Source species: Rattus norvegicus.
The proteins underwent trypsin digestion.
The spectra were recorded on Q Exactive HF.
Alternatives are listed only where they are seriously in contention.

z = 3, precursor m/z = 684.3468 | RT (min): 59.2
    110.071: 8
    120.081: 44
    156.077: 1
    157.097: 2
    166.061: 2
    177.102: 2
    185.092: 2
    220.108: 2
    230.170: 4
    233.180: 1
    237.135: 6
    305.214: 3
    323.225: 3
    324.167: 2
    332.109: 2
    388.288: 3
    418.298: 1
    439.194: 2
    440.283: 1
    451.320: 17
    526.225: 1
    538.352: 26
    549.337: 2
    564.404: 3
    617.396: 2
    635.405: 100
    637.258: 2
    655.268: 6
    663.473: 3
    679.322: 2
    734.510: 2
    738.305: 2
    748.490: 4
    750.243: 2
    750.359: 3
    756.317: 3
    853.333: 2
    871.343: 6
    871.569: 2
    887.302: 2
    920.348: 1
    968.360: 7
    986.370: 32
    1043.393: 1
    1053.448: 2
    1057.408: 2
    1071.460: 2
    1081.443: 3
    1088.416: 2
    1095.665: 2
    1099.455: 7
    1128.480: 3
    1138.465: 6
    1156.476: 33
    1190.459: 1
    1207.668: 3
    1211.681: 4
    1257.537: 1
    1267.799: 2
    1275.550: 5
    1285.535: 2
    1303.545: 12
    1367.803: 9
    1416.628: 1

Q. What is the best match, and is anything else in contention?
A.
* VHSDSETDDIGFIPSK(tmtpro) [99%]

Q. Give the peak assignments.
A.
  451.32 y1
  538.35 y2
  635.41 y3
  748.49 y4
  237.14 b2
  324.17 b3
  439.19 b4
  526.23 b5
  655.27 b6
  756.32 b7
  871.34 b8
  986.37 b9
  1099.46 b10
  1156.48 b11
  1303.55 b12
  1416.63 b13
  617.40 y3-H2O
  637.26 b6-H2O
  738.31 b7-H2O
  853.33 b8-H2O
  968.36 b9-H2O
  1081.44 b10-H2O
  1138.47 b11-H2O
  1285.54 b12-H2O
  1071.46 a10
  1128.48 a11
  1275.55 a12
  157.10 int. PS-CO
  185.09 int. PS
  332.11 int. DSE
  110.07 imm(H)
  120.08 imm(F)
  305.21 intact tag